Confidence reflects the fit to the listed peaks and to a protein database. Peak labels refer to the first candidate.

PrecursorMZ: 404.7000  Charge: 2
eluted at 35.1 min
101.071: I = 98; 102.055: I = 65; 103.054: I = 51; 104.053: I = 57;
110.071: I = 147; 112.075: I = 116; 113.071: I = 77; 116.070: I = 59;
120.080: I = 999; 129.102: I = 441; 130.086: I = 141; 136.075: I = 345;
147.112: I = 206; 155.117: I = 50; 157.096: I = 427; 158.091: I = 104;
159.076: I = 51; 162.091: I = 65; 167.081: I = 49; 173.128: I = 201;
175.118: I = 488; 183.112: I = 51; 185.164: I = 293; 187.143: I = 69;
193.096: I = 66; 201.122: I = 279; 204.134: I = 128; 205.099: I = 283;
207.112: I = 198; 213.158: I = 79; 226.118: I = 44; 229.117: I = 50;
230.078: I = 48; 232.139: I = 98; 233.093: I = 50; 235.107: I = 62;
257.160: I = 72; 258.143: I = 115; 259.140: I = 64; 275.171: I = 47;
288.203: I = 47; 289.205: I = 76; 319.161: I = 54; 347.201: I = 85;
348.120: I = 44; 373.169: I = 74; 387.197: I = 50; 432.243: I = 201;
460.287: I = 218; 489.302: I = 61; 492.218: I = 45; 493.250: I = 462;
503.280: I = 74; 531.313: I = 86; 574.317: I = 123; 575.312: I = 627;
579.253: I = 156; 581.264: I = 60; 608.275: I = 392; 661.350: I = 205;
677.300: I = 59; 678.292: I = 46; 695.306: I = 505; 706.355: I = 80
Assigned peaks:
175.118 → y1
232.139 → y2
493.250 → y5
608.275 → y6
695.306 → y7
201.122 → b2
373.169 → b4
158.091 → y1-NH3
677.300 → y7-H2O
183.112 → b2-H2O
173.128 → a2
230.078 → internal DGG
120.080 → F immonium
Assignment: LSDGGFGR
Certainty: confident
Other candidates: nothing close
Calculated mass: 807.3875 Da
Precursor error: -2.6 ppm
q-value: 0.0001
Protein: LysM domain-containing protein (VC_2567, Q9KP12)
Taxon: Vibrio cholerae
Precursor neutral mass: 807.385 Da
Order taken from the database: G5-F6

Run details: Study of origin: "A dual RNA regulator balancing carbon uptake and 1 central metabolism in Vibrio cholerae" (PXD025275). Sample species: Vibrio cholerae O1 biovar El Tor str. N16961. The sample: material: cell lysate immunoprecipitate; genotype: wild type with SPA-tagged vcdP over-expression plasmid; treatment: anti-FLAG pull-down; medium: LB; time: mid-log phase. The digesting enzyme was trypsin. Acquired on Q Exactive Plus with HCD.